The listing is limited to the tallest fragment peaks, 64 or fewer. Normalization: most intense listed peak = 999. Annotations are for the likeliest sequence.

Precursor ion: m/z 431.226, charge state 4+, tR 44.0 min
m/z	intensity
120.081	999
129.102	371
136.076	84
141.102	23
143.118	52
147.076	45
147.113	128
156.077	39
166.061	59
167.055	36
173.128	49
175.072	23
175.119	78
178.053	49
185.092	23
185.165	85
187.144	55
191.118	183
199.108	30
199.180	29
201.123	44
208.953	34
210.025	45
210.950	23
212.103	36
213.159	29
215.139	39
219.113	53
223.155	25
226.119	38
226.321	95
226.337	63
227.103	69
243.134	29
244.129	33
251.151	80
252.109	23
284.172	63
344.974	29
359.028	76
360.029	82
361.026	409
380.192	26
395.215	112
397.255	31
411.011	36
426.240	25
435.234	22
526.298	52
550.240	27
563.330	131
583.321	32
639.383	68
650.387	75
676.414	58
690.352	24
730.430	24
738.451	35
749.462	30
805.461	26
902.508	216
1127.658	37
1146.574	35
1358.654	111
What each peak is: 175.119 [y1 +R]; 395.215 [y6++]; 902.508 [y7 +I]; 1146.574 [y9 +ED]; 1358.654 [y11 +PD]; 199.180 [a2]
Ranked matches:
- LIHPDEDISLEERR (confidence 90%)
Modified residues: none
Formula: C73H120N22O26
Backbone bonds with an ion: 5 of 13
Protein's organism: Rattus norvegicus
Neutral mass: 1720.875 Da
Stretches of unproven order: L1-H3, P4-D5, E6-D7, S9-R13
Likely interfering peptide: FAPNHTKELEDKVIELHK (5+), giving 147.113 [y1]; 219.113 [b2]; 284.172 [y2]; 397.255 [y3]; 526.298 [y4]; 639.383 [y5]; 738.451 [y6]

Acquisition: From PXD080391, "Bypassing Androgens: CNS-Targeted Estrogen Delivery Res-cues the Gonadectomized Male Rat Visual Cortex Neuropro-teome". The sample comes from Rattus norvegicus. Sample details: strain: Brown Norway; material: visual cortex. The peptides come from proteins digested with trypsin. The spectra were recorded on Orbitrap Exploris 480.